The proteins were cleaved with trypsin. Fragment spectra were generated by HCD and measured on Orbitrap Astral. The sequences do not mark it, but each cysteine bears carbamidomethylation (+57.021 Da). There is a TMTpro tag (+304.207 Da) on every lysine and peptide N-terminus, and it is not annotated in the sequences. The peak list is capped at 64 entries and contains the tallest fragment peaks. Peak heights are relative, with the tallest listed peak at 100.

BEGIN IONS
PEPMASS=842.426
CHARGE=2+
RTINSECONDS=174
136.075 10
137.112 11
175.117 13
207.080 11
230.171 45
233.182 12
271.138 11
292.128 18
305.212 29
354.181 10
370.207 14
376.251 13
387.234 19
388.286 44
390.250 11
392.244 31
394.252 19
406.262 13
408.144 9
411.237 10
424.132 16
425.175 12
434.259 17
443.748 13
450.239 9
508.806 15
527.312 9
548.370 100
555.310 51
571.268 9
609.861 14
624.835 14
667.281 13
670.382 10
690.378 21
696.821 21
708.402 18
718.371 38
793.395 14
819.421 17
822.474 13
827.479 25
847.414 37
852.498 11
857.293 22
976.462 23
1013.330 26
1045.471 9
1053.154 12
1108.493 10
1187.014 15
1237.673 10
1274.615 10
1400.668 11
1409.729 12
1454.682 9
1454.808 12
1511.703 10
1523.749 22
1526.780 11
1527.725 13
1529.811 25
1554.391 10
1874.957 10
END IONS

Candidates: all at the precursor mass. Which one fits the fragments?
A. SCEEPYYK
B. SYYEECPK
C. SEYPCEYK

B, which is SYYEECPK.

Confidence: very high
Peaks accounted for: y2 (548.370), y3 (708.402), b1 (392.244), b2 (555.310), b3 (718.371), b4 (847.414), b5 (976.462), y7-H2O (1274.615), a2 (527.312), a3 (690.378), a4 (819.421), Imm-Y (136.075), whole tag (305.212)